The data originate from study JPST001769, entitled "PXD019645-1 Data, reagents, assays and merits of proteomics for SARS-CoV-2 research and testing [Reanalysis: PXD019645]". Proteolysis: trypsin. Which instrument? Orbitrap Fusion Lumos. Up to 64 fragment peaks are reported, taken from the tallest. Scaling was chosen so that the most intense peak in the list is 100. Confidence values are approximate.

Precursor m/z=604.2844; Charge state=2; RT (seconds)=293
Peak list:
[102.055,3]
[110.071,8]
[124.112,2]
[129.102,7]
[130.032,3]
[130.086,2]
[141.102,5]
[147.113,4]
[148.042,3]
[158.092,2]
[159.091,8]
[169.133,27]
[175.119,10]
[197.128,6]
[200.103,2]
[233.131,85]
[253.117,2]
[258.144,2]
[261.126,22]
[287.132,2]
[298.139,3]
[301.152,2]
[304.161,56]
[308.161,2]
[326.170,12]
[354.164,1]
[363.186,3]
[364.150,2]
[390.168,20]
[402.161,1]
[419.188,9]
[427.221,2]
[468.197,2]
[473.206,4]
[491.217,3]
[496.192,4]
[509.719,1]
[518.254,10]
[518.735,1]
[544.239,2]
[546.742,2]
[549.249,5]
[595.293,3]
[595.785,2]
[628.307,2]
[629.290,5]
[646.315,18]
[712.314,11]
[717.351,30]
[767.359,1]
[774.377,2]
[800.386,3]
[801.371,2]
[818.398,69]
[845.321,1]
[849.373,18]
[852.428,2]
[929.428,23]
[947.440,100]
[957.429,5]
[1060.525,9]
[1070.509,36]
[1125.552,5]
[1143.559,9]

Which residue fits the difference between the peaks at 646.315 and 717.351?
The step is 71.036; alanine (A) has residue mass 71.037 and matches it.

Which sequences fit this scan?
* M[Oxidation]IETAQVDER	0.99

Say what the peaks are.
mz,ion
947.440,y8+
233.131,a2+
818.398,y7+
304.161,y2+
717.351,y6+
929.428,y8-H2O+
261.126,b2+
390.168,b3+
646.315,y5+
326.170,b3-CH4SO+
175.119,y1+
518.254,y4+
419.188,y3+
1060.525,y9+
197.128,b2-CH4SO+
629.290,y5-NH3+
473.206,b4-H2O+
102.055,imm(E)
800.386,y7-H2O+
491.217,b4+
427.221,b4-CH4SO+
801.371,y7-NH3+
628.307,y5-H2O+
287.132,y2-NH3+
301.152,int(TAQ)
544.239,b5-H2O+
200.103,int(AQ)
158.092,y1-NH3+
402.161,y3-NH3+

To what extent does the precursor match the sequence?
The error is -0.7 ppm, given a calculated m/z of 604.2848.